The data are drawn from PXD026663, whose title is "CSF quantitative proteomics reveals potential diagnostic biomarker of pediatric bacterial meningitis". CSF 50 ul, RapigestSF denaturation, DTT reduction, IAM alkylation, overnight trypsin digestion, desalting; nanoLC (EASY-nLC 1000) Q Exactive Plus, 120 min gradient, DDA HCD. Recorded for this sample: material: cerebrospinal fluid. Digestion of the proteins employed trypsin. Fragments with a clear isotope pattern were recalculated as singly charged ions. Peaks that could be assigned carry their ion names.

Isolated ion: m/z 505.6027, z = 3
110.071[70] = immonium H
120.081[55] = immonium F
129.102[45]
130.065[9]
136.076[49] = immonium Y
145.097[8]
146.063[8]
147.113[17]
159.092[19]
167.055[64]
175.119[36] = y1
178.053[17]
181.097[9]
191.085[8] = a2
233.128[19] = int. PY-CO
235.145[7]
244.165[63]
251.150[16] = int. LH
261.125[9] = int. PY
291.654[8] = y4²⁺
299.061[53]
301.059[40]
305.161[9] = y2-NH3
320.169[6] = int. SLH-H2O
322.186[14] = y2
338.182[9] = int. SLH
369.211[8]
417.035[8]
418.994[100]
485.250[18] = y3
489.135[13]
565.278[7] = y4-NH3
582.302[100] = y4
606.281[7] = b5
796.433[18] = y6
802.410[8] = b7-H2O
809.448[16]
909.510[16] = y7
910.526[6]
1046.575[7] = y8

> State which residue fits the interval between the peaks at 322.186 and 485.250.
The difference is 163.064, which corresponds to tyrosine (Y), residue mass 163.063.

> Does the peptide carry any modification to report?
Negative.

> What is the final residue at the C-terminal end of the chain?
Arginine [R].

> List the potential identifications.
MSLHHLTIPYFR
Match confidence: 99%
Alternative assignments: nothing close

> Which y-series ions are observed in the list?
y1, y2, y3, y4, y6, y7 and y8.

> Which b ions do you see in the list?
b5.